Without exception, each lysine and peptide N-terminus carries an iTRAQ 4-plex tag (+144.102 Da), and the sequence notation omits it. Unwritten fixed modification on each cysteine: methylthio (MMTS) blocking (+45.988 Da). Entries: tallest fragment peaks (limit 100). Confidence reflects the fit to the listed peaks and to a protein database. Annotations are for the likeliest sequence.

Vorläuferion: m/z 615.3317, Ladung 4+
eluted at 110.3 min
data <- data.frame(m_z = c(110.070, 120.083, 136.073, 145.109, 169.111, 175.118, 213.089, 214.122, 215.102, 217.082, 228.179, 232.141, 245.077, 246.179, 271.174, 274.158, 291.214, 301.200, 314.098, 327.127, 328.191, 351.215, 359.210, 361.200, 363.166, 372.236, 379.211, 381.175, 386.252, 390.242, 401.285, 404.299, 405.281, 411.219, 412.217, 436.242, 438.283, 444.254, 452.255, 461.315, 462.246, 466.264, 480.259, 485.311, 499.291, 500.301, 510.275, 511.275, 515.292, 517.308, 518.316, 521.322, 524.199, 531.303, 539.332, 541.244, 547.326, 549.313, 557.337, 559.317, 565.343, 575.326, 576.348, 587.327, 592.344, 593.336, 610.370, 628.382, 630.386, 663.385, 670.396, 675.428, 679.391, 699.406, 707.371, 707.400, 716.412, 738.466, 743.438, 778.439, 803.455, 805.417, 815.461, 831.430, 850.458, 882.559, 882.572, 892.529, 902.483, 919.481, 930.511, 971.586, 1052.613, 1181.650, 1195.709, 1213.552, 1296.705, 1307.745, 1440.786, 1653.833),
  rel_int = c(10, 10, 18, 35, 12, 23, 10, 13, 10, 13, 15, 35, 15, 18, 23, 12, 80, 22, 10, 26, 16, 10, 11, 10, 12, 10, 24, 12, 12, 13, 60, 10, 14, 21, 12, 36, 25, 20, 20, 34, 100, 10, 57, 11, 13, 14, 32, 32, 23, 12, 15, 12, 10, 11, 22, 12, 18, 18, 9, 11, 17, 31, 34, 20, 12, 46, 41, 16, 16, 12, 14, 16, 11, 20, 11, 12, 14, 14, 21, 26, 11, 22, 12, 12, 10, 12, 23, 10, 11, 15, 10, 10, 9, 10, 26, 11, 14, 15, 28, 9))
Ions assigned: 291.214 y1 +K, 438.283 y2 +F, 539.332 y3 +T, 610.370 y4 +A, 882.559 y5 +K, 663.385 y9(2+), 1440.786 y10 +D, 232.141 b1 +S, 379.211 b2 +F, 480.259 b3 +T, 593.336 b4 +L, 805.417 b6 +PD, 919.481 b7 +N, 521.322 y3-18, 1307.745 y9-18, 361.200 b2-18, 462.246 b3-18, 575.326 b4-18, 351.215 a2, 452.255 a3, 565.343 a4, 327.127 int. PDN, 120.083 imm(F), 145.109 intact tag
Proposed sequence: SFTLPDNVDESNIKATFK (confidence 0.99)
Molecular formula: C102[13C]9H176N25[15N]3O34 | Theoretical neutral mass: 2457.3117 Da | Mass error: -5.7 ppm | Backbone bonds with an ion: 13 of 17 | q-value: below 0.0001 | Protein match: Hsp20/alpha crystallin family protein (DN052_15375, A0A2W1KDV3) | Location: 104-121 | Species: Acidithiobacillus ferrooxidans | Neutral mass: 2457.298 Da

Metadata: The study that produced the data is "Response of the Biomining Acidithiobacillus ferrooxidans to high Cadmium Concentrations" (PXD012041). Source species: Acidithiobacillus ferrooxidans ATCC 53993. Experimental condition: strain: ATCC 53993; material: cells; itraq mix: control (114), adapted to 100 mM CdSO4 (115), 60 min shock in 75 mM CdSO4 (116). enzyme=trypsin. The instrument used was TripleTOF 5600.